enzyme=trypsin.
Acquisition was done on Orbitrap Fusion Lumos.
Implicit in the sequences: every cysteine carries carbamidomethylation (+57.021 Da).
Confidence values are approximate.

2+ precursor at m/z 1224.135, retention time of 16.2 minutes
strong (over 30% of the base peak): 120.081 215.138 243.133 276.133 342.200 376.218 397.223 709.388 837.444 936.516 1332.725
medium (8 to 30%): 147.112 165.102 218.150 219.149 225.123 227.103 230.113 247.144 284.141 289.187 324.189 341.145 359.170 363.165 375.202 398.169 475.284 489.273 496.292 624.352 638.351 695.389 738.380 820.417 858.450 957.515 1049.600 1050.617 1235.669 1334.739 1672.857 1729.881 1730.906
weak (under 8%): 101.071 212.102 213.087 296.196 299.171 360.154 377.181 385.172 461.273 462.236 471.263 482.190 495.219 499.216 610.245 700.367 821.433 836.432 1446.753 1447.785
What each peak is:
101.071 → immonium Q
120.081 → immonium F
147.112 → y1
212.102 → NP internal
215.138 → a2
218.150 → y2
219.149 → VF-28 internal
225.123 → b2-18
227.103 → PE internal
230.113 → QT internal
243.133 → b2
247.144 → VF internal
276.133 → FQ internal
284.141 → PW internal
289.187 → y3
299.171 → VQA internal
324.189 → b3-18
341.145 → PEN internal
342.200 → b3
359.170 → FQT-18 internal
363.165 → QAY internal
375.202 → VFQ internal
376.218 → y4
377.181 → FQT internal
385.172 → TGPE internal
397.223 → PWL internal
398.169 → GPEN internal
461.273 → a4
462.236 → VQAY internal
471.263 → b4-18
475.284 → y5
489.273 → b4
496.292 → PWLV internal
624.352 → PWLVQ internal
638.351 → y6
695.389 → PWLVQA internal
700.367 → b6-18
709.388 → y7
820.417 → y8-17
837.444 → y8
936.516 → y9
1049.600 → y10
1235.669 → y11
1332.725 → y12
1446.753 → y13
1672.857 → y15
1729.881 → y16
Proposed sequence: ELVFQTGPENPWLVQAYVSAAK
P(correct): 99%
Modifications: none; Formula: C114H171N27O33; Bonds covered: 18 of 21; Stretches of unproven order: E1-L2, Q5-T6, P8-E9